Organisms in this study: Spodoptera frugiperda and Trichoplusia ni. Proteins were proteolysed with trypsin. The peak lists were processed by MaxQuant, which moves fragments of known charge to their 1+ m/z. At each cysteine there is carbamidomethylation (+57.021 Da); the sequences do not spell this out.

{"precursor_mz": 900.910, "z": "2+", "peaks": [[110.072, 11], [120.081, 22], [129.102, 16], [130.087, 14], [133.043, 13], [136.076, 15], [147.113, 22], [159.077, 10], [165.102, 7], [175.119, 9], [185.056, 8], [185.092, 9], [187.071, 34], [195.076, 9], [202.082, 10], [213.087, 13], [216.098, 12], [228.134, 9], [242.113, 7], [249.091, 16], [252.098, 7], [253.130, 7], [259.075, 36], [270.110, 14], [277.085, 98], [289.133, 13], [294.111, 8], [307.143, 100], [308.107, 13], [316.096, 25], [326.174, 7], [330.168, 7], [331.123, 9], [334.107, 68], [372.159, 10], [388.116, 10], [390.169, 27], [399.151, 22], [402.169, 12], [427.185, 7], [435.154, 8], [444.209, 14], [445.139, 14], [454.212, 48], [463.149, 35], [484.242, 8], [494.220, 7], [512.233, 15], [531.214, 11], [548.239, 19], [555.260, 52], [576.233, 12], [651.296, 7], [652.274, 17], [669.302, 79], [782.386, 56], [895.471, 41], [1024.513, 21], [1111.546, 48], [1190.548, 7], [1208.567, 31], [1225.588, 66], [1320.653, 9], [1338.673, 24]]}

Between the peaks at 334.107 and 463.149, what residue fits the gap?
The distance between the peaks is 129.042, which fits the residue mass of glutamate (E), 129.043.

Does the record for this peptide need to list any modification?
The answer is yes: oxidation on M3.

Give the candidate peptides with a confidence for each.
#1 GEM(ox)ELNSELLNTFCK 99%

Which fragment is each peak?
120.08 Imm-F
129.10 y1-H2O+
130.09 y1-NH3+
133.04 Imm-C(cam)
147.11 y1+
159.08 a2+
187.07 b2+
202.08 int(NS)
216.10 int(NT)
228.13 int(LN)
249.09 int(EM(ox)-CO)
259.08 int(EM(ox)-H2O)
270.11 b3-CH4SO+
277.09 int(EM(ox))
289.13 y2-H2O+
307.14 y2+
308.11 int(FC)
316.10 b3-H2O+
330.17 int(SEL)
331.12 int(NSE)
334.11 b3+
372.16 int(M(ox)EL-H2O)
390.17 int(M(ox)EL)
399.15 b4-CH4SO+
435.15 a4+
444.21 int(ELNS)
445.14 b4-H2O+
454.21 y3+
463.15 b4+
512.23 b5-CH4SO+
548.24 a5+
555.26 y4+
576.23 b5+
651.30 y5-H2O+
652.27 y5-NH3+
669.30 y5+
782.39 y6+
895.47 y7+
1024.51 y8+
1111.55 y9+
1208.57 y10-NH3+
1225.59 y10+
1320.65 y11-H2O+
1338.67 y11+

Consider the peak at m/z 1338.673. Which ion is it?
Assignment for m/z 1338.673: y11+, i.e. the last 11 residues (LNSELLNTFCK), charge 1+.